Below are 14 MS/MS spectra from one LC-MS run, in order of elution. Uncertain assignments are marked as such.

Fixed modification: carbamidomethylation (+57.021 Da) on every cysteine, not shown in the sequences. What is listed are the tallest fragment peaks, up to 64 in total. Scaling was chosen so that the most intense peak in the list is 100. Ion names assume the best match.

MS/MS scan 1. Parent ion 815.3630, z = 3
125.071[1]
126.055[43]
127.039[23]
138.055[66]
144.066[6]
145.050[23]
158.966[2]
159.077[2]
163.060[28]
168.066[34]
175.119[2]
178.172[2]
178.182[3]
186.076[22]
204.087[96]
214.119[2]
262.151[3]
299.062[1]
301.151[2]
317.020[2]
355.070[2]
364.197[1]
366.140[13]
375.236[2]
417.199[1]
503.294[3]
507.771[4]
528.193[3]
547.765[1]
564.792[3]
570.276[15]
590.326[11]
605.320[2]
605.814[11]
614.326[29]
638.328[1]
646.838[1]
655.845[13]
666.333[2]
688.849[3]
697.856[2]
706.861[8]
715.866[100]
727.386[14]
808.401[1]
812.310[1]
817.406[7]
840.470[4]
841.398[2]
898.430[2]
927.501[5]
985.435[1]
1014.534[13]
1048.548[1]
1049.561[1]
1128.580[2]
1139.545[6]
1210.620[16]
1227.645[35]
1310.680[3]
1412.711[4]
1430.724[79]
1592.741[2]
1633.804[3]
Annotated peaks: 175.12 is y1, 262.15 is y2, 375.24 is y3, 503.29 is y4, 590.33 is y5, 727.39 is y6, 364.20 is y6^2, 840.47 is y7, 927.50 is y8, 1014.53 is y9, 507.77 is y9^2, 1128.58 is y10, 564.79 is y10^2, 214.12 is b2, 301.15 is b3, 638.33 is b6, 138.06 is ox HexNAc fragment, 144.07 is ox HexNAc fragment, 168.07 is ox HexNAc-2H2O, 186.08 is ox HexNAc-H2O, 204.09 is ox HexNAc, 366.14 is ox HexHexNAc, 528.19 is ox Hex2HexNAc, 614.33 is Y0^2, 715.87 is Y1^2, 817.41 is Y2^2, 898.43 is Y3^2, 1227.65 is Y0, 1430.72 is Y1, 1633.80 is Y2
Best match: VN[Glycan:HexNAc2Hex5]SSLHSQISR - 0.90
Elemental formula: C96H162N20O53
Precursor mass error: +3.1 ppm
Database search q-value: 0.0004
Protein match: Laminin subunit gamma-1 (Lamc1, P02468)
Order not fixed by the main ion series: none

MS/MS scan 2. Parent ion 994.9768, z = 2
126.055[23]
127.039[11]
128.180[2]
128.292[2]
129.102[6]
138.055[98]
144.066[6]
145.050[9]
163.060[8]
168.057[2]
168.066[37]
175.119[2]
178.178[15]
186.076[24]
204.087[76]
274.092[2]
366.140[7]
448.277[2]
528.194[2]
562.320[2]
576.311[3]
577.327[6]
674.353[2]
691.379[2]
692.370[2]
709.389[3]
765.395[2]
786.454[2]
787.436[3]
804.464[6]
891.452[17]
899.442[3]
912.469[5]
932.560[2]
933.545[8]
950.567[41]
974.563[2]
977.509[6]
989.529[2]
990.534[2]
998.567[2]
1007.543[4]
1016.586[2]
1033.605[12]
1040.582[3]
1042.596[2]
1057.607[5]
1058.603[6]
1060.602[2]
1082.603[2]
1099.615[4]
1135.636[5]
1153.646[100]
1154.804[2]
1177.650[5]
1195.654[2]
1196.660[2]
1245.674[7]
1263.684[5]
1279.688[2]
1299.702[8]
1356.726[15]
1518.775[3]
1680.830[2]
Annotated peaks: 448.28 is y4, 562.32 is y5, 709.39 is y6, 691.38 is b6, 804.46 is b7, 129.10 is y1-H2O, 674.35 is b6-NH3, 786.45 is b7-H2O, 787.44 is b7-NH3, 138.06 is ox HexNAc fragment, 144.07 is ox HexNAc fragment, 168.07 is ox HexNAc-2H2O, 186.08 is ox HexNAc-H2O, 204.09 is ox HexNAc, 366.14 is ox HexHexNAc, 528.19 is ox Hex2HexNAc, 577.33 is Y1^2, 950.57 is Y0, 1153.65 is Y1, 1299.70 is Y1+Fuc, 1356.73 is Y2, 1518.78 is Y3, 1680.83 is Y4
Best match: LKFN[Glycan:HexNAc2Hex3Fuc1]STIK - 0.90
Elemental formula: C84H141N13O41
Precursor mass error: +2.1 ppm
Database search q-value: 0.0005
Order not fixed by the main ion series: L1-K2, S5-T6

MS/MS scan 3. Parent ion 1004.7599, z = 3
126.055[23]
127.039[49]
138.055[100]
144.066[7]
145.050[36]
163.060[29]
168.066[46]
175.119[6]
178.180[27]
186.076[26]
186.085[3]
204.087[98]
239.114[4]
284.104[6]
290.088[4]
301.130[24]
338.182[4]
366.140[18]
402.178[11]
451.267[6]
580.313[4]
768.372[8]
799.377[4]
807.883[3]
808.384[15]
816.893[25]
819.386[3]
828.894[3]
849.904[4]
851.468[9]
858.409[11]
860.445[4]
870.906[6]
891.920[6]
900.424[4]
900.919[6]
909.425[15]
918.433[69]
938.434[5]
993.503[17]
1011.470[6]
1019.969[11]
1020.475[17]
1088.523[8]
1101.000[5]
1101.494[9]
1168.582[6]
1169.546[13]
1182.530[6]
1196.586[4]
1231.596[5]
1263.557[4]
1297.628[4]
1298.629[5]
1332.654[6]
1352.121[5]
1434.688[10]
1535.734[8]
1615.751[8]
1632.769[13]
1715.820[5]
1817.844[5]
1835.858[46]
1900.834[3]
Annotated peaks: 175.12 is y1, 338.18 is y2, 451.27 is y3, 580.31 is y4, 851.47 is y7, 1332.65 is y11, 301.13 is b2, 402.18 is b3, 138.06 is ox HexNAc fragment, 144.07 is ox HexNAc fragment, 168.07 is ox HexNAc-2H2O, 186.08 is ox HexNAc-H2O, 204.09 is ox HexNAc, 366.14 is ox HexHexNAc, 816.89 is Y0^2, 918.43 is Y1^2, 1019.97 is Y2^2, 1101.00 is Y3^2, 1632.77 is Y0, 1835.86 is Y1, 239.11 is internal HT, 1020.48 is Y2^2 13C, 1101.49 is Y3^2 13C
Best match: YHTHEN[Glycan:HexNAc2Hex6]GTLEIYR picked at isotope +1 - 0.90
Elemental formula: C124H191N23O63
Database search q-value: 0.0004
Protein match: Neural cell adhesion molecule L1-like protein (Chl1, P70232)
Order not fixed by the main ion series: Y1-H2, H4-N6, G7-L9

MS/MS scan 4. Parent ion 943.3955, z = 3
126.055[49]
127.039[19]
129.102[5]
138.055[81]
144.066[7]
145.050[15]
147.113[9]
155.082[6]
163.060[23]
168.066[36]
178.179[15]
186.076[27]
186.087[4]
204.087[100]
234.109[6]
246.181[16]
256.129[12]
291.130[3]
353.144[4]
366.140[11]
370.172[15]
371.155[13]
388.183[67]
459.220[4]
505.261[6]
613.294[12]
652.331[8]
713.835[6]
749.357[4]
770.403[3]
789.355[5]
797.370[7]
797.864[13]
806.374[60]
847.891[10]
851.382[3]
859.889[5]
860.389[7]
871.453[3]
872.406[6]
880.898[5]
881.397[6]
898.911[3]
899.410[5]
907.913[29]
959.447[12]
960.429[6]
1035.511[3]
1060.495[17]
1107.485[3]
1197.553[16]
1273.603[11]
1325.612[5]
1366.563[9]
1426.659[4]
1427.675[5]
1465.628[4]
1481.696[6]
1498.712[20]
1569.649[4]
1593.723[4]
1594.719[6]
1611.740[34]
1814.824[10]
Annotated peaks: 147.11 is y1, 246.18 is y2, 505.26 is y5, 652.33 is y6, 959.45 is y9, 1060.50 is y10, 1197.55 is y11, 1325.61 is y12, 1426.66 is y13, 713.84 is y13^2, 749.36 is y14^2, 186.09 is b2, 1107.49 is b10, 1366.56 is b13, 1465.63 is b14, 129.10 is y1-H2O, 138.06 is ox HexNAc fragment, 144.07 is ox HexNAc fragment, 168.07 is ox HexNAc-2H2O, 186.08 is ox HexNAc-H2O, 204.09 is ox HexNAc, 366.14 is ox HexHexNAc, 806.37 is Y0^2, 907.91 is Y1^2, 1611.74 is Y0, 1814.82 is Y1, 1427.68 is y13 13C
Best match: N[Glycan:HexNAc2Hex5]ATQHTSGYFGSDVK - 0.90
Elemental formula: C115H178N22O60
Precursor mass error: +3.3 ppm
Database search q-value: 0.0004
Protein match: Cadherin EGF LAG seven-pass G-type receptor 2 (Celsr2, Q9R0M0)
Order not fixed by the main ion series: S7-Y9, G11-D13

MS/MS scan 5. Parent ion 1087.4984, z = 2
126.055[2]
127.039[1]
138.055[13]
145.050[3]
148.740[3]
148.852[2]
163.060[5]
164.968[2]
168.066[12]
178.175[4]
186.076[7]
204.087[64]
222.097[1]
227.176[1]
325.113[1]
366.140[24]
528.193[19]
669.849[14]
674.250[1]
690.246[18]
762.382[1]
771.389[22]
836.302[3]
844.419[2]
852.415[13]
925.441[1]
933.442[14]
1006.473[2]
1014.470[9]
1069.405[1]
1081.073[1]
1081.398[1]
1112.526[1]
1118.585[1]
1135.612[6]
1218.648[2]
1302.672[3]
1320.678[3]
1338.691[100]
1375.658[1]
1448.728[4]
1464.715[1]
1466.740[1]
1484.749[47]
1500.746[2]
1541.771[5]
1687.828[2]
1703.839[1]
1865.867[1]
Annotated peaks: no ion series assigned
Best match: unassigned

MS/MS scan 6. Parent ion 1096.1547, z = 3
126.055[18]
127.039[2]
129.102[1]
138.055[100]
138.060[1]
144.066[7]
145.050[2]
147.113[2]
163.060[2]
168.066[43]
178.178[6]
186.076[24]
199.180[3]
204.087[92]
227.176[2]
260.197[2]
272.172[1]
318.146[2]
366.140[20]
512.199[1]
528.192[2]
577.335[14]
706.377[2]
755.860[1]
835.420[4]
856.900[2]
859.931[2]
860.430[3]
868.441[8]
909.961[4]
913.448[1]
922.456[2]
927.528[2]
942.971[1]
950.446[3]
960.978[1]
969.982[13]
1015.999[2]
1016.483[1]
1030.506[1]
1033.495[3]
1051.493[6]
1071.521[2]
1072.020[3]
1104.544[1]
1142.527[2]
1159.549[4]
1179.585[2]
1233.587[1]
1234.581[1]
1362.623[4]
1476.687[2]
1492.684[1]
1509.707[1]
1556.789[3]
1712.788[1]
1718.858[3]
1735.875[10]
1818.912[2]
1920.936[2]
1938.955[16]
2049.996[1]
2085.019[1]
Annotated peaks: 147.11 is y1, 260.20 is y2, 577.34 is y5, 706.38 is y6, 835.42 is y7, 950.45 is y8, 1051.49 is y9, 1179.59 is y10, 1509.71 is y13, 227.18 is b2, 1030.51 is b9, 1159.55 is b10, 1476.69 is b13, 129.10 is y1-H2O, 1492.68 is y13-NH3, 1142.53 is b10-NH3, 199.18 is a2, 138.06 is ox HexNAc fragment, 144.07 is ox HexNAc fragment, 168.07 is ox HexNAc-2H2O, 186.08 is ox HexNAc-H2O, 204.09 is ox HexNAc, 366.14 is ox HexHexNAc, 512.20 is ox HexHexNAcFuc, 528.19 is ox Hex2HexNAc, 868.44 is Y0^2, 969.98 is Y1^2, 1071.52 is Y2^2, 1735.88 is Y0, 1938.96 is Y1, 2085.02 is Y1+Fuc, 318.15 is internal PGY, 1072.02 is Y2^2 13C
Best match: IISENKTDEEPGYIK, glycosylated (about 1550 Da of glycan, composition uncertain), taking the precursor as the M+1 isotope peak - 0.90

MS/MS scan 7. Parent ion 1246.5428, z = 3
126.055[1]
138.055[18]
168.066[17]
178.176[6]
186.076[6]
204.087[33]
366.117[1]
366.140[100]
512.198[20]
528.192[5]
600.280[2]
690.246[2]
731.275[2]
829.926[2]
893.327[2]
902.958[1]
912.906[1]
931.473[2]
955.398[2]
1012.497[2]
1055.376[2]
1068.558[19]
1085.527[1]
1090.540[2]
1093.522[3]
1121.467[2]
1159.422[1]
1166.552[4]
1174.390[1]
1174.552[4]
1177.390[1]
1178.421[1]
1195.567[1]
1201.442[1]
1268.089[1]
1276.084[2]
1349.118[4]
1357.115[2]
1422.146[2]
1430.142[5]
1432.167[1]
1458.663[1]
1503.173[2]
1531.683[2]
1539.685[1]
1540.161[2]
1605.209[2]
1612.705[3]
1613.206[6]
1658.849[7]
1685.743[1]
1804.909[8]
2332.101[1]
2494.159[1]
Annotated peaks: no ion series assigned
Best match: unassigned

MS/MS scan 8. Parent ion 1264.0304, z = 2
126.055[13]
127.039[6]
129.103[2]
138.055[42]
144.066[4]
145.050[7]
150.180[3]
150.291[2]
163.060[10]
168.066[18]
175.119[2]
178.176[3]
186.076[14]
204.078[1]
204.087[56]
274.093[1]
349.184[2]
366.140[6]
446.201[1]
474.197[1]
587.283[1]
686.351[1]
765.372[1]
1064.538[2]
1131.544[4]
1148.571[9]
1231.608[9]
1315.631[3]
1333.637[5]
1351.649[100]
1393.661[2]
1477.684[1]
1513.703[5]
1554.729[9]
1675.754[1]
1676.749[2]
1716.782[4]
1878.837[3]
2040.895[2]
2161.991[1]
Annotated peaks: 175.12 is y1, 349.18 is y3, 474.20 is b4, 587.28 is b5, 686.35 is b6, 446.20 is y4-NH3, 138.06 is ox HexNAc fragment, 144.07 is ox HexNAc fragment, 168.07 is ox HexNAc-2H2O, 186.08 is ox HexNAc-H2O, 204.09 is ox HexNAc, 366.14 is ox HexHexNAc, 1148.57 is Y0, 1351.65 is Y1, 1554.73 is Y2, 1716.78 is Y3, 1878.84 is Y4, 2040.90 is Y5
Best match: GTEWLVN[Glycan:HexNAc2Hex6]SSR - 0.90
Elemental formula: C101H163N17O57
Precursor mass error: +3.3 ppm
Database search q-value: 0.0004
Order not fixed by the main ion series: G1-W4

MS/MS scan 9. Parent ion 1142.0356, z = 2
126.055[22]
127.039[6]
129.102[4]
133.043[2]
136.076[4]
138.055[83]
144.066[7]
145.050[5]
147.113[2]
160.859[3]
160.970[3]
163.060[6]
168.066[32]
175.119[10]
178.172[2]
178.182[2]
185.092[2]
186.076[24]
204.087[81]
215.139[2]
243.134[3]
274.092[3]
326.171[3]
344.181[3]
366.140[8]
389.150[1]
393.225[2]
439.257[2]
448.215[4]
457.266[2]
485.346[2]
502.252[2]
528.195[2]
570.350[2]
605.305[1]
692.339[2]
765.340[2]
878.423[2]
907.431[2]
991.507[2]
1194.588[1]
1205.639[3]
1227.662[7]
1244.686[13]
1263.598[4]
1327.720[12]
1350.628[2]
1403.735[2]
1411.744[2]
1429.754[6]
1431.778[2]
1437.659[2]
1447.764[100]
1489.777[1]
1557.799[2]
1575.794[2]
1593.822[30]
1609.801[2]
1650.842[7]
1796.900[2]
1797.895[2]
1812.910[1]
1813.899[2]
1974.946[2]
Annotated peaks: 175.12 is y1, 448.22 is y4, 243.13 is b2, 344.18 is b3, 457.27 is b4, 570.35 is b5, 326.17 is b3-H2O, 439.26 is b4-H2O, 215.14 is a2, 138.06 is ox HexNAc fragment, 144.07 is ox HexNAc fragment, 168.07 is ox HexNAc-2H2O, 186.08 is ox HexNAc-H2O, 204.09 is ox HexNAc, 366.14 is ox HexHexNAc, 528.20 is ox Hex2HexNAc, 1244.69 is Y0, 1447.76 is Y1, 1593.82 is Y1+Fuc, 1650.84 is Y2, 1796.90 is Y2+Fuc, 1812.91 is Y3, 1974.95 is Y4, 1797.90 is Y2+Fuc 13C, 1813.90 is Y3 13C
Best match: IETILLNGTDR, glycosylated (about 1038 Da of glycan, composition uncertain) - 0.90

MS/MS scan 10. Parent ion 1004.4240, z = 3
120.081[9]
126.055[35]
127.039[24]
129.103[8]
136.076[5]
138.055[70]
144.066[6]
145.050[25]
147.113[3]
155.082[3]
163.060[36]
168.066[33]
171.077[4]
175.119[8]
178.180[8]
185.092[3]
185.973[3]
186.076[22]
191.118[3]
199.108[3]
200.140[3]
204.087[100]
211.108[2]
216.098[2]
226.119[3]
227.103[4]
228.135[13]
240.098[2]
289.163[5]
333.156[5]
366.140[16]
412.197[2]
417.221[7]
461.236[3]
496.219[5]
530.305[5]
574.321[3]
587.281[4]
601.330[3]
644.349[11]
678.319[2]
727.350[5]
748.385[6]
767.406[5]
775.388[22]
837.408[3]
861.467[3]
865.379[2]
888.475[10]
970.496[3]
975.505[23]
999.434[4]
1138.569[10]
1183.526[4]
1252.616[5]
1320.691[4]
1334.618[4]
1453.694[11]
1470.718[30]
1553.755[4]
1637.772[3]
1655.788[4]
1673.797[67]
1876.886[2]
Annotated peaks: 175.12 is y1, 289.16 is y2, 417.22 is y3, 530.31 is y4, 644.35 is y5, 775.39 is y6, 888.48 is y7, 975.51 is y8, 1138.57 is y9, 1252.62 is y10, 333.16 is b3, 496.22 is b4, 191.12 is a2, 138.06 is ox HexNAc fragment, 144.07 is ox HexNAc fragment, 168.07 is ox HexNAc-2H2O, 186.08 is ox HexNAc-H2O, 204.09 is ox HexNAc, 366.14 is ox HexHexNAc, 837.41 is Y1^2, 1470.72 is Y0, 1673.80 is Y1, 1876.89 is Y2, 200.14 is internal NL-CO, 228.14 is internal NL, 120.08 is imm. F, 136.08 is imm. Y
Best match: FAN[Glycan:HexNAc2Hex7]YSIMNLQNR - 0.90
Elemental formula: C122H195N21O64S
Precursor mass error: +4.4 ppm
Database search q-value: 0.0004
Order not fixed by the main ion series: F1-A2

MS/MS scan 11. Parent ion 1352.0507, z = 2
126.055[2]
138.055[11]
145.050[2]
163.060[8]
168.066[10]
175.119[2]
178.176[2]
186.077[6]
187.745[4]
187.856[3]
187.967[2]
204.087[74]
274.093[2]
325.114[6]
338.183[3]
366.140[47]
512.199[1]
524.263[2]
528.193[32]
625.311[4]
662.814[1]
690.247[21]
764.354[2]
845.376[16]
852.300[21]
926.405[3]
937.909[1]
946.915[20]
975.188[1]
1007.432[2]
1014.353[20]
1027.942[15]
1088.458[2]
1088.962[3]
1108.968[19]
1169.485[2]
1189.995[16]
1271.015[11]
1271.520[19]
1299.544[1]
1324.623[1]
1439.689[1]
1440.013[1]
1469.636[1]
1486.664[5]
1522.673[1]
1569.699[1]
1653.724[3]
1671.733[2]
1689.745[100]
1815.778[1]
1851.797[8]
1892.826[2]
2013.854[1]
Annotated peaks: 175.12 is y1, 338.18 is y2, 524.26 is y3, 625.31 is y4, 138.06 is ox HexNAc fragment, 168.07 is ox HexNAc-2H2O, 186.08 is ox HexNAc-H2O, 204.09 is ox HexNAc, 366.14 is ox HexHexNAc, 528.19 is ox Hex2HexNAc, 845.38 is Y1^2, 946.92 is Y2^2, 1027.94 is Y3^2, 1108.97 is Y4^2, 1190.00 is Y5^2, 1486.66 is Y0, 1689.75 is Y1, 1892.83 is Y2
Best match: DSYPDGNITWYR carrying about 1216 Da of N-glycan of unsettled composition - 0.90

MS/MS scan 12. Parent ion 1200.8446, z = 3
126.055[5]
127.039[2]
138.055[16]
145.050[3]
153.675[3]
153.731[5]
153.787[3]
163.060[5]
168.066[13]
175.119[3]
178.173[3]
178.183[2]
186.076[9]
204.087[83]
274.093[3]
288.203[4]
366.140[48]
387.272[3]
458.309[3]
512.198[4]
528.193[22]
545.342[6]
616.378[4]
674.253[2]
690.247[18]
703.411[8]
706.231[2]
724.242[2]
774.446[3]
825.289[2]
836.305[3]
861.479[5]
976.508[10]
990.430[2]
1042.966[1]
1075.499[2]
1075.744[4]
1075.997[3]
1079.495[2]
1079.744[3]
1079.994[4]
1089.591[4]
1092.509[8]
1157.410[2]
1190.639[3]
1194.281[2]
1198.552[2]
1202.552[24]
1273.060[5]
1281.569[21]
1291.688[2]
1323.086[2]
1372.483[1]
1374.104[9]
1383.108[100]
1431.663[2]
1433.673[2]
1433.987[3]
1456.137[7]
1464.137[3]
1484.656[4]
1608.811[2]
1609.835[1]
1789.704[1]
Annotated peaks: 175.12 is y1, 288.20 is y2, 387.27 is y3, 458.31 is y4, 545.34 is y5, 616.38 is y6, 703.41 is y7, 774.45 is y8, 861.48 is y9, 976.51 is y10, 1089.59 is y11, 1190.64 is y12, 1291.69 is y13, 724.24 is b7, 825.29 is b8, 1157.41 is b11, 706.23 is b7-H2O, 138.06 is ox HexNAc fragment, 168.07 is ox HexNAc-2H2O, 186.08 is ox HexNAc-H2O, 204.09 is ox HexNAc, 366.14 is ox HexHexNAc, 512.20 is ox HexHexNAcFuc, 528.19 is ox Hex2HexNAc, 1281.57 is Y0^2, 1383.11 is Y1^2, 1456.14 is Y1+Fuc^2, 1484.66 is Y2^2
Best match: DDDGGTYTCTAN[Glycan:HexNAc2Hex3Fuc1]TTLDSASASAVLR - 0.90
Elemental formula: C142H230N32O74S
Precursor mass error: +5.0 ppm
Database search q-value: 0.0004
Protein match: Neuronal cell adhesion molecule (Nrcam, Q810U4)
Order not fixed by the main ion series: D1-Y7, C9-A11

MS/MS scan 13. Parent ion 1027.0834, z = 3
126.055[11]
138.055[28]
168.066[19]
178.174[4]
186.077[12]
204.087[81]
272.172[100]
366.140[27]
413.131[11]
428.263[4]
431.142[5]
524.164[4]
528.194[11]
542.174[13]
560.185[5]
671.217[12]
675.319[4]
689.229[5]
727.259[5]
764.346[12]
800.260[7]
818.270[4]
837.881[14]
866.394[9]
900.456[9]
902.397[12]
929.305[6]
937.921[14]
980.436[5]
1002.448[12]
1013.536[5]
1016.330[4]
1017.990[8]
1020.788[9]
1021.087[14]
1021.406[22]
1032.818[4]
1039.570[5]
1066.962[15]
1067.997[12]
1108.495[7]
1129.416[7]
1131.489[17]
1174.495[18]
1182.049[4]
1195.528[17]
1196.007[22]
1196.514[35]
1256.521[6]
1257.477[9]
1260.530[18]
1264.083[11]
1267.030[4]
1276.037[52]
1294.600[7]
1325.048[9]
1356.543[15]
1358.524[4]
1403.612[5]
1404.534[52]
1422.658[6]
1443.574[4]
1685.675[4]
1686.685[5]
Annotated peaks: 727.26 is b6, 1016.33 is b8, 1129.42 is b9, 1257.48 is b10, 1356.54 is b11, 1443.57 is b12, 1685.68 is b15, 138.06 is ox HexNAc fragment, 168.07 is ox HexNAc-2H2O, 186.08 is ox HexNAc-H2O, 204.09 is ox HexNAc, 366.14 is ox HexHexNAc, 528.19 is ox Hex2HexNAc, 1174.50 is Y0^2, 1276.04 is Y1^2, 1686.69 is b15 13C
Best match: DEGDYFCELQVSGANPMSSN[Glycan:HexNAc2Hex2]K picked at isotope +1 - 0.90
Elemental formula: C125H192N28O58S2
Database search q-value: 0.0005
Protein match: Thy-1 membrane glycoprotein (Thy1, P01831)
Order not fixed by the main ion series: D1-F6, C7-E8, G13-N15, P16-K21

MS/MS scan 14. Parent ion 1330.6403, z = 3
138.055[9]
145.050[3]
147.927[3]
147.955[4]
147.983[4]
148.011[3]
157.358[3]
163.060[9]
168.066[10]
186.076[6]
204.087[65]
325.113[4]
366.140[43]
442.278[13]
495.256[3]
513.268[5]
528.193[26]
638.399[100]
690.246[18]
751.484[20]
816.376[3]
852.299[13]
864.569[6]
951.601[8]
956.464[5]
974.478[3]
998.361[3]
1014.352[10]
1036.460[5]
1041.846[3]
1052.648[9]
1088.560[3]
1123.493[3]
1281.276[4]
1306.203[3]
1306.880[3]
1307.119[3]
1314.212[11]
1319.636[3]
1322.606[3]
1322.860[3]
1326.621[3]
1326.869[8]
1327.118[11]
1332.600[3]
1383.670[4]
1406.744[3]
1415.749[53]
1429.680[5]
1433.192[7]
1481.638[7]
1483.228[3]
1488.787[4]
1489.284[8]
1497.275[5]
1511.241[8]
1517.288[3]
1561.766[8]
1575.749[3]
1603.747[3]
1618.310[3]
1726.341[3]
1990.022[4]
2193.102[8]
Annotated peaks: 442.28 is y4, 638.40 is y6, 751.48 is y7, 864.57 is y8, 951.60 is y9, 1052.65 is y10, 974.48 is b11, 1990.02 is b20, 956.46 is b11-H2O, 138.06 is ox HexNAc fragment, 168.07 is ox HexNAc-2H2O, 186.08 is ox HexNAc-H2O, 204.09 is ox HexNAc, 366.14 is ox HexHexNAc, 528.19 is ox Hex2HexNAc, 1314.21 is Y0^2, 1415.75 is Y1^2, 1488.79 is Y1+Fuc^2, 1517.29 is Y2^2, 1489.28 is Y1+Fuc^2 13C
Best match: SVSVAAGDSTVLN[Glycan:HexNAc2Hex5Fuc1]CTLTSLLPVGPIR - 0.90
Elemental formula: C165H281N33O77S
Precursor mass error: +4.6 ppm
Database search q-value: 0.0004
Protein match: Tyrosine-protein phosphatase non-receptor type substrate 1 (Sirpa, P97797)
Order not fixed by the main ion series: S1-V11, L12-L16, P21-V22, G23-R26

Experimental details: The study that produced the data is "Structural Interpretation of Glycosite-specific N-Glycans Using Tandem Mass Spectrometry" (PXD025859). The study develops StrucGP, an algorithm for interpreting site-specific N-glycan structures on intact glycopeptides from tandem mass spectra. Intact glycopeptides from mouse brain, Drosophila cells and a mixture of four standard glycoproteins were analysed, using different combinations of desalting and enrichment columns and exoglycosidase digestions (sialidase, fucosidase, hexosaminidase, galactosidase) to validate the structure assignments. The sample: organism: Mus musculus; material: brain; treatment: hexosaminidase. Proteins were cut into peptides with trypsin. Acquired on Orbitrap Fusion Lumos with HCD.